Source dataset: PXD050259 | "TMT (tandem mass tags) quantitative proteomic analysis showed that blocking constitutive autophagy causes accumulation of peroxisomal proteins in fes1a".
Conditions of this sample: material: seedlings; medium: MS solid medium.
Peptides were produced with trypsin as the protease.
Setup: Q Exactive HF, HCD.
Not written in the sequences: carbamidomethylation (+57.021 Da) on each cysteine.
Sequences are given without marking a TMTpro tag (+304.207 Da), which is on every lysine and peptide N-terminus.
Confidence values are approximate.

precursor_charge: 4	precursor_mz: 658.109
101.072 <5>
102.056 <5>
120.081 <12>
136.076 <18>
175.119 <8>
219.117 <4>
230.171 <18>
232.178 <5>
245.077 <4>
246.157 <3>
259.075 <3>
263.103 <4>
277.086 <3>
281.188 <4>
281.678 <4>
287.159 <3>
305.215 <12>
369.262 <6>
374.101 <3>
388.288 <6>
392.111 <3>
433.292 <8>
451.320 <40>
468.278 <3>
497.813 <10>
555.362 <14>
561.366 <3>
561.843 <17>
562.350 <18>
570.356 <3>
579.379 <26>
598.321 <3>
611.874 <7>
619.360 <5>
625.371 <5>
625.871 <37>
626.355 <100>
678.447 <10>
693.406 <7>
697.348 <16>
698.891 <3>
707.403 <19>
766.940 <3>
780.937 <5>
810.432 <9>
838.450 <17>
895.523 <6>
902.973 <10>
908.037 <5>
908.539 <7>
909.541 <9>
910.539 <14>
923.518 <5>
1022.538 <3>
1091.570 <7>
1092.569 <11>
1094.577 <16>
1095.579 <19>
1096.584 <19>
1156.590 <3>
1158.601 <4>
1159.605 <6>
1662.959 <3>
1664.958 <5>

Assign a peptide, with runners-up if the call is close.
KQEQQYFDEM[Oxidation]VQK
Match confidence: confident, 99%
Alternatives: -

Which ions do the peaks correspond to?
101.072: imm Q, 102.056: imm E, 120.081: imm F, 136.076: imm Y, 281.678: y2-17(2+), 305.215: cleaved tag, 369.262: b1(2+), 374.101: internal DEM[Oxidation]-18, 392.111: internal DEM[Oxidation], 433.292: b2(2+), 451.320: y1, 497.813: b3(2+), 561.366: y2-18, 561.843: b4(2+), 562.350: y2-17, 579.379: y2, 625.871: b5(2+), 678.447: y3, 698.891: b6-17(2+), 707.403: b6(2+), 780.937: b7(2+), 838.450: b8(2+), 902.973: b9(2+)

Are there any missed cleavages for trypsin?
The peptide has 1, after K1.

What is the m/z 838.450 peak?
mz=838.450; ion=b8(2+); description=the first 8 residues (KQEQQYFD), charge 2+

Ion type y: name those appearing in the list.
y1, y2 and y3.